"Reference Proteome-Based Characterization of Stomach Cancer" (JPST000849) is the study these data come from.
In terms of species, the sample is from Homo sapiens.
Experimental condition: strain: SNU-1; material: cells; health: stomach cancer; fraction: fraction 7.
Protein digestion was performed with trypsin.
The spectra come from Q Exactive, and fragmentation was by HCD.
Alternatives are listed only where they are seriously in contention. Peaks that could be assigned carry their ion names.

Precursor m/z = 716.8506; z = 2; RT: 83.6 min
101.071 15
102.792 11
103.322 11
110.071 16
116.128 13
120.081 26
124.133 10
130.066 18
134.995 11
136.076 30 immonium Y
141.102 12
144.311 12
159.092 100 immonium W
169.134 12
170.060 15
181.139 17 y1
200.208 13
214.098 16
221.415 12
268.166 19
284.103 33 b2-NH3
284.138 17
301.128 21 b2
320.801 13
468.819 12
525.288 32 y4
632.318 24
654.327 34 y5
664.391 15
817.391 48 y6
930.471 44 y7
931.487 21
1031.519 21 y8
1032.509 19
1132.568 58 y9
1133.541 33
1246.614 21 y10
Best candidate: WNTTLYEGTWR(+6.02) [0.99]
Formula: C60[13C]6H91N17O19; Calculated monoisotopic mass: 1431.6878 Da; Intensity explained: 54%; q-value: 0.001; Species: Homo sapiens